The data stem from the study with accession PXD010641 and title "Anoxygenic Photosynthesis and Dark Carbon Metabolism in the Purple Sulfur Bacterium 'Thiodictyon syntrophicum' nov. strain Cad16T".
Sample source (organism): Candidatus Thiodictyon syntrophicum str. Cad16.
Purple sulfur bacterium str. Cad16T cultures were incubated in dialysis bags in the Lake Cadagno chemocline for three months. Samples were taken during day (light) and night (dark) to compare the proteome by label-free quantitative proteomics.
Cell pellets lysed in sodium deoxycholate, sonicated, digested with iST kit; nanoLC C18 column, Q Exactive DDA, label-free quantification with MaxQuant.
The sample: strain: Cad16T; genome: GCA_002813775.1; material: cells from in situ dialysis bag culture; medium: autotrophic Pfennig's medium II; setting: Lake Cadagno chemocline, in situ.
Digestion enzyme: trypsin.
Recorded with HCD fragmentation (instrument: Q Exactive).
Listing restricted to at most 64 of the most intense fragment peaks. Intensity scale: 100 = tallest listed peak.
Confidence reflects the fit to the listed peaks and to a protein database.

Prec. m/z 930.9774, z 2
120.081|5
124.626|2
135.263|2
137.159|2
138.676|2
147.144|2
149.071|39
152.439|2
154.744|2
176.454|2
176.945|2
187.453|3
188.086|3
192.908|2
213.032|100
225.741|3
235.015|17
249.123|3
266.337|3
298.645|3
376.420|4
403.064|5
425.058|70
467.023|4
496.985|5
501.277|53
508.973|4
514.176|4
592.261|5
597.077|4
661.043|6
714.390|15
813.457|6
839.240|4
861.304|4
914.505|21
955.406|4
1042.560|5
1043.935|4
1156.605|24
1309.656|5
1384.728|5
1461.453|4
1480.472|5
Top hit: VTFEDINQTVNVPAGTR, probability 99%
Modified residues: none
Formula: C80H129N23O28
Bonds covered: 8 of 16
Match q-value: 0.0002
Protein match: Ferredoxin (THSYN_03995, A0A2K8U3P4)
Location: 6-22
Organism: Candidatus Thiodictyon
Ions assigned: 501.277 is y5; 714.390 is y7; 813.457 is y8; 914.505 is y9; 1042.560 is y10; 1156.605 is y11; 1384.728 is y13; 592.261 is b5; 120.081 is F immonium